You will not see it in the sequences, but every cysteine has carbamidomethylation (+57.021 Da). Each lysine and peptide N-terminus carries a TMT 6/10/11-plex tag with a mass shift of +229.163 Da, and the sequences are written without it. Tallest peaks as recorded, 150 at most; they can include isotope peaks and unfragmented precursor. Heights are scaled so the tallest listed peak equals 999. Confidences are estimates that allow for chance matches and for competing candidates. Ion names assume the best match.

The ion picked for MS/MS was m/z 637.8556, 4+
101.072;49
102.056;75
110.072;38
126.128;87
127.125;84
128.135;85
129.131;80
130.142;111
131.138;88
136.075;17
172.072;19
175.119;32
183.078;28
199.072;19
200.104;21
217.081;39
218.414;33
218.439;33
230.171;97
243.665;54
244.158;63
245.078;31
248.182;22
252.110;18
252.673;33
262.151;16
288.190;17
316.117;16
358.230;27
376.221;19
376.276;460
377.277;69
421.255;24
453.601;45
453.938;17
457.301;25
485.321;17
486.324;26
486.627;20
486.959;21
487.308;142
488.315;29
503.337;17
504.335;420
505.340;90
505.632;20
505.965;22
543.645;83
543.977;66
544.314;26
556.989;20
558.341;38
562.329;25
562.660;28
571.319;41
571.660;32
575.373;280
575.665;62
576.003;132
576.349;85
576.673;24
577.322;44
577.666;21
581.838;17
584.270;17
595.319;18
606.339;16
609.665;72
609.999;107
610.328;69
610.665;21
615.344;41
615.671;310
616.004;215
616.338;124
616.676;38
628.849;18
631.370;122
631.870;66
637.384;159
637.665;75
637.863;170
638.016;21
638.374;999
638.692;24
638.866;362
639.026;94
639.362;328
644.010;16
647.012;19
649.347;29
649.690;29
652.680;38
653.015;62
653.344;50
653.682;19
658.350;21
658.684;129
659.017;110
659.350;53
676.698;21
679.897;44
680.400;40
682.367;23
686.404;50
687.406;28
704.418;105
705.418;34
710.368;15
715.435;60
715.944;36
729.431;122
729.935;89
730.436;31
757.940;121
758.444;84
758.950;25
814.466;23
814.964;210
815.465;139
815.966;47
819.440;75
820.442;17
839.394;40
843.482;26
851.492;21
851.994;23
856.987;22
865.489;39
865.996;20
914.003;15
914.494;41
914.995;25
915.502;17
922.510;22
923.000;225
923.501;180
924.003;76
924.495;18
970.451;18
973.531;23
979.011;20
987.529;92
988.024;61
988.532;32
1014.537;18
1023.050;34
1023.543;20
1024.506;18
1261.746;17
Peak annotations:
mz,ion
376.276,y1
504.335,y2
252.673,y2++
575.373,y3
288.190,y3++
704.418,y4
819.440,y5
485.321,b4++
1261.746,b6
631.370,b6++
421.255,b6+++
679.897,b7++
453.601,b7+++
729.431,b8++
486.627,b8+++
757.940,b9++
505.632,b9+++
814.964,b10++
543.645,b10+++
865.489,b11++
577.322,b11+++
923.000,b12++
615.671,b12+++
987.529,b13++
658.684,b13+++
1023.050,b14++
682.367,b14+++
486.324,y2-H2O
487.308,y2-NH3
244.158,y2-NH3++
558.341,y3-NH3
686.404,y4-H2O
856.987,b11-NH3++
914.003,b12-H2O++
914.494,b12-NH3++
979.011,b13-NH3++
1014.537,b14-NH3++
172.072,int. GN
199.072,int. TD-H2O
200.104,int. AQ
217.081,int. TD
245.078,int. DE
316.117,int. DEA
584.270,int. PVGNTD
101.072,immonium Q
102.056,immonium E
136.075,immonium Y
230.171,tag ion
126.128,reporter
127.125,reporter
128.135,reporter
129.131,reporter
130.142,reporter
131.138,reporter
377.277,y1 13C
453.938,b7+++ 13C
486.959,b8+++ 13C
488.315,y2-NH3 13C
505.340,y2 13C
505.965,b9+++ 13C
543.977,b10+++ 13C
544.314,b10+++ 13C2
616.004,b12+++ 13C
616.338,b12+++ 13C2
616.676,b12+++ 13C3
631.870,b6++ 13C
659.017,b13+++ 13C
659.350,b13+++ 13C2
680.400,b7++ 13C
687.406,y4-H2O 13C
705.418,y4 13C
729.935,b8++ 13C
730.436,b8++ 13C2
758.444,b9++ 13C
758.950,b9++ 13C2
815.465,b10++ 13C
815.966,b10++ 13C2
820.442,y5 13C
865.996,b11++ 13C
914.995,b12-NH3++ 13C
915.502,b12-NH3++ 13C2
923.501,b12++ 13C
924.003,b12++ 13C2
988.024,b13++ 13C
988.532,b13++ 13C2
1023.543,b14++ 13C
Leading candidate: RKPEYEPVGNTDEAQK, high
Calculated mass: 2547.3902 Da; Backbone bonds with an ion: 11 of 15; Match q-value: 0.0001; Order taken from the database: R1-E4, Y5-E6

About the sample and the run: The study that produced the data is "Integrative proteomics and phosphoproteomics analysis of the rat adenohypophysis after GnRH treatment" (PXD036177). Sample organism: Rattus norvegicus. Recorded for this sample: material: adenohypophysis; multiplexed conditions: negative control and GnRH (gonadorelin) treated. Protease used: trypsin. Run on Q Exactive HF, fragmented with HCD.